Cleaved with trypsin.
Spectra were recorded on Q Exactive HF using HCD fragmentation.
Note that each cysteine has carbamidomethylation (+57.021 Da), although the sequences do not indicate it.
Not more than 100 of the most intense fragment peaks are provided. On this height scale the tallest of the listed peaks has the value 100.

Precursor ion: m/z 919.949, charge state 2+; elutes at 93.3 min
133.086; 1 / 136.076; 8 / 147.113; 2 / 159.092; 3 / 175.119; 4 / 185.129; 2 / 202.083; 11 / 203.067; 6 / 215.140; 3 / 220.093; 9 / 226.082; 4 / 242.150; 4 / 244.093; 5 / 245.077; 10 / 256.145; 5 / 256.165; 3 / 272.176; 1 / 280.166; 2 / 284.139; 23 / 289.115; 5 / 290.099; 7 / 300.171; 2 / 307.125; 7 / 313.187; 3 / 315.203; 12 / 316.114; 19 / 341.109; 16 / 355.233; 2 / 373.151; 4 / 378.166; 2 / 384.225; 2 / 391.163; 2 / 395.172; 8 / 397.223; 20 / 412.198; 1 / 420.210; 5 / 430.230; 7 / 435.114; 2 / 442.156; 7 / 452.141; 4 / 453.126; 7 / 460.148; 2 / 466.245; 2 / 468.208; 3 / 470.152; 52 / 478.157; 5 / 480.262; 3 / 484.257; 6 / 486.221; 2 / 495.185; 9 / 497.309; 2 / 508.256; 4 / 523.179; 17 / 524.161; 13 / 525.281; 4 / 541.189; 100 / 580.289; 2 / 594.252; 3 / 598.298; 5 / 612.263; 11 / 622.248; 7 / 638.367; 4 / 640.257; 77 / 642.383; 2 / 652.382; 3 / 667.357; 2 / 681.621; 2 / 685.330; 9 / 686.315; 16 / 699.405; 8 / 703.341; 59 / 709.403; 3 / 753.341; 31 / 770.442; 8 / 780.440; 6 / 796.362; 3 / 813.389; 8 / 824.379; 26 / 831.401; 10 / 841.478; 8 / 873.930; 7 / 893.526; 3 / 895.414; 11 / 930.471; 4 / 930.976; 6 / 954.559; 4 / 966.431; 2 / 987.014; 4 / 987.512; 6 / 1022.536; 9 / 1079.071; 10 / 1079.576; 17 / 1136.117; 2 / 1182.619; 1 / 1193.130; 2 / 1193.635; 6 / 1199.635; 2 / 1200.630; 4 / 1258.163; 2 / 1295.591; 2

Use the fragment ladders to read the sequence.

At charge 2+, a precursor m/z of 919.949 gives a neutral mass of 1837.883 Da.

From the C-terminus, the y series, with water plus one proton (19.018) as its origin:
y2 220.093: +201.075 = a gap that may be N + S (this step gives no order)
y3 307.125: +87.032 = S
y4 420.210: +113.085 = L/I
y6 703.341: +283.131 = a gap that may be P + W (this step gives no order)
y7 831.401: +128.060 = Q
y(n) 1199.635: +368.234 = unidentified residues
Whole peptide (MH+) minus the last y ion: 639.26 = unidentified residues

b series, N-terminal residue first, counted from a proton (1.007):
b(n) 226.082: +225.075 = unidentified residues
b(n) 341.109: +115.027 = D
b(n) 470.152: +129.043 = E
b(n) 541.189: +71.037 = A
b(n) 640.257: +99.068 = V
b(n) 753.341: +113.084 = L/I
b(n) 824.379: +71.038 = A
b(n) 895.414: +71.035 = A

The complement of y 831.401 lies 113.08 from b 895.414: L/I

These steps get as far as [225.075]DEAVLAALQ[283.131]LS[201.075], leaving the gaps open. Read L as L or I.

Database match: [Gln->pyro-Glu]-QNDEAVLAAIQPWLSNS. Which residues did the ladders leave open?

225.075 Da is [Gln->pyro-Glu]-QN, whose residues add up to 225.075.
283.131 Da is PW, whose residues add up to 283.132.
201.075 Da is NS, whose residues add up to 201.075.
Calculated mass 1837.885 Da; observed 1837.883 Da.

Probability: 0.99
Peak labels: y2 at 220.09, y3 at 307.13, y4 at 420.21, y6 at 703.34, y7 at 831.40, y11 at 1199.64, b2 at 226.08, b3 at 341.11, b4 at 470.15, b5 at 541.19, b6 at 640.26, b7 at 753.34, b8 at 824.38, b9 at 895.41, y2-H2O at 202.08, y2-NH3 at 203.07, y3-H2O at 289.12, y3-NH3 at 290.10, y6-H2O at 685.33, y6-NH3 at 686.32, y7-H2O at 813.39, y11-NH3 at 1182.62, b4-H2O at 452.14, b4-NH3 at 453.13, b5-H2O at 523.18, b5-NH3 at 524.16, b6-H2O at 622.25, a4 at 442.16, a6 at 612.26, internal LA at 185.13, internal IQ at 242.15, internal DE at 245.08, internal PW-CO at 256.15, internal LAA at 256.17, internal WL-CO at 272.18, internal PW at 284.14, internal WL at 300.17, internal AIQ at 313.19, internal DEA at 316.11, internal AVLA at 355.23, internal AAIQ at 384.23, internal PWL at 397.22, internal QPW at 412.20, internal PWLS at 484.26, internal IQPW at 525.28, internal PWLSN at 598.30, imm(W) at 159.09